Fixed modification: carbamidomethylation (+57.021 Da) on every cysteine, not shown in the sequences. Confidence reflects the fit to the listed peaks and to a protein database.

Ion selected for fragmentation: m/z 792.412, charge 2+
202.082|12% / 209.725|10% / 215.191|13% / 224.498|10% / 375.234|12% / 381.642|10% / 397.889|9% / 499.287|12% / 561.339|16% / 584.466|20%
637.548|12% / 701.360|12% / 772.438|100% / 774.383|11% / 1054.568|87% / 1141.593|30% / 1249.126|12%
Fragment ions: 202.082 is internal SN, 375.234 is y2, 561.339 is y4, 772.438 is y6, 1054.568 is y9, 1141.593 is y10
Possible peptides:
1) LGASNSPGQPNSVK[Lactyl]R (confidence 40%)
Measured neutral mass: 1582.809 Da

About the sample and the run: Organism: Homo sapiens. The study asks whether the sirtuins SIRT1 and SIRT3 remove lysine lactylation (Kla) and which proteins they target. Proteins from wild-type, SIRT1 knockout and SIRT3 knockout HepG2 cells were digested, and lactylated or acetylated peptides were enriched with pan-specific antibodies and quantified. Conditions of this sample: strain: HepG2; material: cells; health: hepatoblastoma; genotype: wild type; extract: lysine lactylation peptide enrichment (pan anti-Kla). The proteins had been digested by trypsin. Acquisition details: instrument Q Exactive HF, fragmentation HCD.